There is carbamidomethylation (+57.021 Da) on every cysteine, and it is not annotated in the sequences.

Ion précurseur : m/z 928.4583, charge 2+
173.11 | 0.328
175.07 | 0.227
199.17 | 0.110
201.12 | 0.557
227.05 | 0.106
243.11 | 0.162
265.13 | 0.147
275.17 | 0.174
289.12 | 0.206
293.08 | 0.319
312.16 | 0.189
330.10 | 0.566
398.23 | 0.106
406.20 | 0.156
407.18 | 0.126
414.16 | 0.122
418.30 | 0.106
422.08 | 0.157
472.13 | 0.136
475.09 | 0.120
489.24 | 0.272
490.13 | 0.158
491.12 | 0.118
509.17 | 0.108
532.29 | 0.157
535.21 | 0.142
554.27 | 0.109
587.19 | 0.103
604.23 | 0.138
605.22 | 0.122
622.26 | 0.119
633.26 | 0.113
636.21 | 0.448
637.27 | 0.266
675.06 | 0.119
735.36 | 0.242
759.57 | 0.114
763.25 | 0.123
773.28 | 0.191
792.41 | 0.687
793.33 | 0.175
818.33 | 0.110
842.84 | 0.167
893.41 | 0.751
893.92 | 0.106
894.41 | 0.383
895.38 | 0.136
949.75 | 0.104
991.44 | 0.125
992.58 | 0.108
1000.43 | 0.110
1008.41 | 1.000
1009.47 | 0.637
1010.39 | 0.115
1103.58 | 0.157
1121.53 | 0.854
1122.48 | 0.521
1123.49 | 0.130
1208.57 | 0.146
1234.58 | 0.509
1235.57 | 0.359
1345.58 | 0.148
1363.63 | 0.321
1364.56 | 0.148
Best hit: SLEYELLDTGVFAENR
P(correct): 0.99
Chemical formula: C82H126N20O29; Monoisotopic mass: 1854.9000 Da; Precursor mass error: +1.1 ppm; Backbone bonds with an ion: 13 of 15
Ion assignments: [(175.07, "y1"), (289.12, "y2"), (418.30, "y3"), (489.24, "y4"), (636.21, "y5"), (792.41, "y7"), (893.41, "y8"), (1008.41, "y9"), (1121.53, "y10"), (1234.58, "y11"), (1363.63, "y12"), (201.12, "b2"), (330.10, "b3"), (622.26, "b5"), (472.13, "y4-NH3"), (991.44, "y9-NH3"), (312.16, "b3-H2O"), (475.09, "b4-H2O"), (604.23, "b5-H2O"), (173.11, "a2"), (735.36, "y6 or b6"), (1103.58, "b10-H2O or y10-H2O"), (793.33, "y7 iso1"), (1009.47, "y9 iso1"), (1122.48, "y10 iso1"), (1235.57, "y11 iso1"), (1364.56, "y12 iso1")]

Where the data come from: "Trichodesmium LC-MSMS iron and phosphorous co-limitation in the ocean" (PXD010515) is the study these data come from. This one is from Trichodesmium erythraeum IMS101. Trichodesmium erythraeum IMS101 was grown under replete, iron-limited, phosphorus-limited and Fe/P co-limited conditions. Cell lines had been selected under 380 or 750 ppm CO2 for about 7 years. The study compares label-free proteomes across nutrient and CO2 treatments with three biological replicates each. Conditions of this sample: strain: IMS101. The proteins had been digested by trypsin. For these measurements the instrument was Orbitrap Fusion. Expect fragment mass errors of up to 0.5 m/z.